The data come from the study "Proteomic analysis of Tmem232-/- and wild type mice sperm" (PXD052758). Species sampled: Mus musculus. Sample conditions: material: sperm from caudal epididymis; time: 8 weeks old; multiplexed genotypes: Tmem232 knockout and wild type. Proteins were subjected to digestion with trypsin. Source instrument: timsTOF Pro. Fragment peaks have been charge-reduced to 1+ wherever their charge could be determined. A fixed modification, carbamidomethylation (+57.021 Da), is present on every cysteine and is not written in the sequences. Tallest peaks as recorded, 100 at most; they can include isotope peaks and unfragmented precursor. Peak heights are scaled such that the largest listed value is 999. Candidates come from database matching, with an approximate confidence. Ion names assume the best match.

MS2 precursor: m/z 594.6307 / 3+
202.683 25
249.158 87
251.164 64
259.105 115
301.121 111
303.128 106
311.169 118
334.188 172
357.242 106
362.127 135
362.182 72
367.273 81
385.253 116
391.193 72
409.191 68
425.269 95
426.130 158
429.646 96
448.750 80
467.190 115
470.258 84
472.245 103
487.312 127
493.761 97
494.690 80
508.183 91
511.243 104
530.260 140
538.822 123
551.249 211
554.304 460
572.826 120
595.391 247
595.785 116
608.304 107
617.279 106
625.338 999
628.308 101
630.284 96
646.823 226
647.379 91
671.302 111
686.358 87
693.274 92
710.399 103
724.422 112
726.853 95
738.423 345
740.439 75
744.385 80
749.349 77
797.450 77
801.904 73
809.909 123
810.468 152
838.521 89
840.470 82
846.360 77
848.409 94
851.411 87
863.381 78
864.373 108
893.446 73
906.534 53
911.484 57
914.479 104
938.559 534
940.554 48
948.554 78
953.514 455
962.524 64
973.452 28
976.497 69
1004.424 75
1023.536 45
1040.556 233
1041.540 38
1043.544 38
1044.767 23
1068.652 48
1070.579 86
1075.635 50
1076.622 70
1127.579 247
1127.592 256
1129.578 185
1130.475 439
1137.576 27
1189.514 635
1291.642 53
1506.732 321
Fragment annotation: 554.304 y4; 625.338 y5; 738.423 y6; 448.750 y8^2; 953.514 y9; 1040.556 y10; 1127.579 y11; 809.909 y15^2; 391.193 b3; 249.158 a2; 303.128 int. SGSA
Proposed peptides: {"YLNTYSSGSAIAEHLR": "confident"}
Molecular formula: C78H120N22O26
Theoretical neutral mass: 1780.8744 Da
Precursor error: -2.3 ppm
Intensity explained: 26%
Cleavages seen: 9 of 15
Termini: one end was not made by the enzyme
Stretches of unproven order: L2-N3, T4-Y5, S9-A10, E13-R16